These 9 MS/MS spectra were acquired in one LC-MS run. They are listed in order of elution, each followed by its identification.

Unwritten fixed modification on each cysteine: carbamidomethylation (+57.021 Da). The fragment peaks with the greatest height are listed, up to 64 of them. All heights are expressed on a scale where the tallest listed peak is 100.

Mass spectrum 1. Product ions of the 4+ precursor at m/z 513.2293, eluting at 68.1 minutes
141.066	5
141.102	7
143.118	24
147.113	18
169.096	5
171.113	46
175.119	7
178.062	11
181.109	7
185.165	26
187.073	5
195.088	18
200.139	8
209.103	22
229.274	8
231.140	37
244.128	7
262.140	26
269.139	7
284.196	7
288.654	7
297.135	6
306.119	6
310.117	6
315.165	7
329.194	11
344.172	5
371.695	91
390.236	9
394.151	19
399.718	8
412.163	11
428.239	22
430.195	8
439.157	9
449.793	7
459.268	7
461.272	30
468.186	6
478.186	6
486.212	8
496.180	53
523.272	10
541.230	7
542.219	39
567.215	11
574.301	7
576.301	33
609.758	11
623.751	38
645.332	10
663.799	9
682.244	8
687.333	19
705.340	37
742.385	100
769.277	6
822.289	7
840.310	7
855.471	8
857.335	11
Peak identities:
| m/z | ion |
|---|---|
| 147.113 | y1 |
| 262.140 | y2 |
| 390.236 | y3 |
| 461.272 | y4 |
| 231.140 | y4 2+ |
| 576.301 | y5 |
| 288.654 | y5 2+ |
| 705.340 | y6 |
| 209.103 | b2 |
| 439.157 | b4 |
| 496.180 | b5 |
| 567.215 | b6 |
| 682.244 | b7 |
| 769.277 | b8 |
| 840.310 | b9 |
| 542.219 | b11 2+ |
| 623.751 | b12 2+ |
| 244.128 | y2-H2O |
| 687.333 | y6-H2O |
| 344.172 | y6-H2O 2+ |
| 306.119 | b3-H2O |
| 181.109 | a2 |
| 468.186 | a5 |
| 187.073 | internal-AD |
| 200.139 | internal-AK |
| 315.165 | internal-AKD |
| 430.195 | internal-DAKD |
Candidate: HADDGADSAKDYVEDAKDK (confident)
PTMs: none
Chemical formula: C84H128N24O36
Neutral mass: 2048.888 Da
Order not shown by the fragments: H1-A2, K10-D11

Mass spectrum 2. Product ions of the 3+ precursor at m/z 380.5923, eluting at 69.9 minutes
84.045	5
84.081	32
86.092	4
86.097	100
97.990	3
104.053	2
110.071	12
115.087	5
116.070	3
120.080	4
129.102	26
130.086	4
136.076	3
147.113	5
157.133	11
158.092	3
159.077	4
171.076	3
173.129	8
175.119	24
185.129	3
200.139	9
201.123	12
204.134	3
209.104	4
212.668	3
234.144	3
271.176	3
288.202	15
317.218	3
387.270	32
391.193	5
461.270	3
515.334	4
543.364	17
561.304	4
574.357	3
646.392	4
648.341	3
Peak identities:
| m/z | ion |
|---|---|
| 175.119 | y1 |
| 288.202 | y2 |
| 387.270 | y3 |
| 543.364 | y5 |
| 129.102 | b2 2+ |
| 158.092 | y1-NH3 |
| 271.176 | y2-NH3 |
| 84.045 | immonium Q-NH3 |
| 84.081 | immonium K-NH3 |
| 86.097 | immonium L/I |
Candidate: KKVLQGVVIR (confident)
PTMs: none
Chemical formula: C52H98N16O12
Neutral mass: 1138.755 Da
Order not shown by the fragments: V3-Q5, G6-V7

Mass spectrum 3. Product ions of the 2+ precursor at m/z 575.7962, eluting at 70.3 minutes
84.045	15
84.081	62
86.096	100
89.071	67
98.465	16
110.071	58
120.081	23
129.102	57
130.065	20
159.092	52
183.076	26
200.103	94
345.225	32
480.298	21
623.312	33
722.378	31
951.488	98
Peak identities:
| m/z | ion |
|---|---|
| 345.225 | y3 |
| 623.312 | y5 |
| 722.378 | y6 |
| 951.488 | y9 |
| 200.103 | b2 |
| 183.076 | b2-NH3 |
| 84.045 | immonium Q-NH3 |
Candidate: AQGTAVYDVAR (probable)
PTMs: none
Chemical formula: C49H79N15O17
Neutral mass: 1149.578 Da
Order not shown by the fragments: A1-Q2, G3-A5, Y7-D8, V9-R11

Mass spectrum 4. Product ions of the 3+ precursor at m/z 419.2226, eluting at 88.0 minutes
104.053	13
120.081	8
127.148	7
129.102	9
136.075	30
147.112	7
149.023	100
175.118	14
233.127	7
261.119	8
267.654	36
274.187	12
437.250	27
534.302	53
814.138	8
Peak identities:
| m/z | ion |
|---|---|
| 175.118 | y1 |
| 274.187 | y2 |
| 437.250 | y3 |
| 534.302 | y4 |
| 267.654 | y4 2+ |
| 104.053 | immonium M |
| 136.075 | immonium Y |
Candidate: MKEYGIPYVR (probable)
PTMs: none
Chemical formula: C58H90N14O15S
Neutral mass: 1254.646 Da
Order not shown by the fragments: M1-I6

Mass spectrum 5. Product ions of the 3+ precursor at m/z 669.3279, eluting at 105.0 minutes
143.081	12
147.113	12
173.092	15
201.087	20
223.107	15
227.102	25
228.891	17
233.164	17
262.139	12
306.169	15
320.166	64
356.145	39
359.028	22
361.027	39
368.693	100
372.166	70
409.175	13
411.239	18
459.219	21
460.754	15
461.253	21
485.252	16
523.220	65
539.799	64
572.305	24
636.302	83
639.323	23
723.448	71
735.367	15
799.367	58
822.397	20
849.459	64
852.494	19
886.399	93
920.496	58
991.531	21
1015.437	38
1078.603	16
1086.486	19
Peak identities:
| m/z | ion |
|---|---|
| 147.113 | y1 |
| 262.139 | y2 |
| 409.175 | y3 |
| 523.220 | y4 |
| 636.302 | y5 |
| 799.367 | y6 |
| 886.399 | y7 |
| 1015.437 | y8 |
| 1086.486 | y9 |
| 372.166 | b3 |
| 485.252 | b4 |
| 639.323 | b6 |
| 320.166 | b6 2+ |
| 368.693 | b7 2+ |
| 849.459 | b8 |
| 920.496 | b9 |
| 460.754 | b9 2+ |
| 991.531 | b10 |
| 459.219 | y4-CH4SO |
| 572.305 | y5-CH4SO |
| 735.367 | y6-CH4SO |
| 822.397 | y7-CH4SO |
| 143.081 | internal-AA |
| 173.092 | internal-AE-CO |
| 201.087 | internal-AE |
Candidate: AYHIGPPLAAESYLNM(ox)DK (confident)
PTMs: oxidation on M16
Chemical formula: C90H136N22O28S
Neutral mass: 2004.962 Da
Order not shown by the fragments: A1-H3, G5-P6

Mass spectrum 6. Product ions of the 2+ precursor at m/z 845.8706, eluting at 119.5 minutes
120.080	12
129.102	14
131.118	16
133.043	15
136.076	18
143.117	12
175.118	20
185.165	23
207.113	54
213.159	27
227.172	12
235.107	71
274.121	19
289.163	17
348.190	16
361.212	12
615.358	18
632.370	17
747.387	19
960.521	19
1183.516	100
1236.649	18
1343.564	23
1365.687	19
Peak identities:
| m/z | ion |
|---|---|
| 175.118 | y1 |
| 289.163 | y3 |
| 1183.516 | y10 |
| 235.107 | b2 |
| 348.190 | b3 |
| 207.113 | a2 |
| 274.121 | internal-IC |
| 120.080 | immonium F |
| 133.043 | immonium C(cam) |
| 136.076 | immonium Y |
Candidate: AYICPFMEFQDGGR (probable)
PTMs: only the fixed ones
Chemical formula: C75H107N19O22S2
Neutral mass: 1689.727 Da
Order not shown by the fragments: A1-Y2, P5-D11

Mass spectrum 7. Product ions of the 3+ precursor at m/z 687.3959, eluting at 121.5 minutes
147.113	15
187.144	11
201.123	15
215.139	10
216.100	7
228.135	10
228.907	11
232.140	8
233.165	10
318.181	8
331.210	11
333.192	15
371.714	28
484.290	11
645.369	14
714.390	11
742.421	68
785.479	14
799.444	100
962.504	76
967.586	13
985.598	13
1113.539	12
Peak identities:
| m/z | ion |
|---|---|
| 232.140 | y2 |
| 331.210 | y3 |
| 645.369 | y6 |
| 742.421 | y7 |
| 371.714 | y7 2+ |
| 799.444 | y8 |
| 962.504 | y9 |
| 785.479 | b7 |
| 985.598 | b9 |
| 967.586 | b9-H2O |
| 484.290 | b9-H2O 2+ |
| 187.144 | internal-LT-CO |
| 201.123 | internal-VT |
| 215.139 | internal-LT |
| 216.100 | internal-NT |
Candidate: IKLTDTLVTLYGPNTVVGR (probable)
PTMs: none
Chemical formula: C93H158N24O28
Neutral mass: 2059.166 Da
Order not shown by the fragments: I1-L7, V8-T9, N14-V16, G18-R19

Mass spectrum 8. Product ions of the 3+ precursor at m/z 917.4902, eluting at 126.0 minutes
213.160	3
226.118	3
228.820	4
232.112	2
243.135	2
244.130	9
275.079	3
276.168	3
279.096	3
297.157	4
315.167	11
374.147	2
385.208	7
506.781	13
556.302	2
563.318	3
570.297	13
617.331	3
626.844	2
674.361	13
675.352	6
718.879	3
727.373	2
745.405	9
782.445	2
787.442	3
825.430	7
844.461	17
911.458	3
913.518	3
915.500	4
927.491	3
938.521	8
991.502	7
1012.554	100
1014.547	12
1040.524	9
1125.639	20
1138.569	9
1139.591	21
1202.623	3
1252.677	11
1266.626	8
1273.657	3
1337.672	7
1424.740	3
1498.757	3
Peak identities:
| m/z | ion |
|---|---|
| 276.168 | y2 |
| 617.331 | y5 |
| 674.361 | y6 |
| 787.442 | y7 |
| 844.461 | y8 |
| 915.500 | y9 |
| 1012.554 | y10 |
| 506.781 | y10 2+ |
| 1125.639 | y11 |
| 563.318 | y11 2+ |
| 244.130 | b3 |
| 315.167 | b4 |
| 782.445 | b8 |
| 1040.524 | b10 |
| 1139.591 | b11 |
| 570.297 | b11 2+ |
| 1252.677 | b12 |
| 626.844 | b12 2+ |
| 1424.740 | y14-NH3 |
| 226.118 | b3-H2O |
| 297.157 | b4-H2O |
| 675.352 | b14-NH3 2+ |
| 243.135 | internal-IE |
| 275.079 | internal-GGC |
| 374.147 | internal-GGCV |
Candidate: SGVAPEKIEEVIGGCVLPAGLGQNVTR (confident)
PTMs: only the fixed ones
Chemical formula: C118H200N34O39S
Neutral mass: 2749.449 Da
Order not shown by the fragments: S1-V3, P5-I8, G13-V16, Q23-V25, T26-R27
Another precursor seems to contribute: IVGDLAQFM(ox)VQNNLTR/2 at m/z 917.98, with b2 213.160, b4 385.208, y8 991.502, y9 1138.569, y10 1266.626

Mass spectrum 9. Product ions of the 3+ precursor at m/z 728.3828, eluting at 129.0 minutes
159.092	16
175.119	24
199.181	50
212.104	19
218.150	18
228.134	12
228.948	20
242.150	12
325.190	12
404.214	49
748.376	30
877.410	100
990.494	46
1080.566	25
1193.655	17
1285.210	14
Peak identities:
| m/z | ion |
|---|---|
| 218.150 | y2 |
| 404.214 | y4 |
| 877.410 | y8 |
| 990.494 | y9 |
| 1080.566 | b11 |
| 1193.655 | b12 |
| 199.181 | a2 |
| 212.104 | internal-PN |
| 228.134 | internal-VQ |
| 242.150 | internal-LGA |
| 325.190 | internal-PNL |
Candidate: LLGAVQASEPNLIECAIGEAK (probable)
PTMs: only the fixed ones
Chemical formula: C94H159N25O32S
Neutral mass: 2182.127 Da
Order not shown by the fragments: L1-N11, E14-I17, G18-E19, A20-K21

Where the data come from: Species sampled: Caenorhabditis elegans. Proteolysis was carried out with trypsin. Fragment spectra were generated by HCD and measured on Q Exactive HF.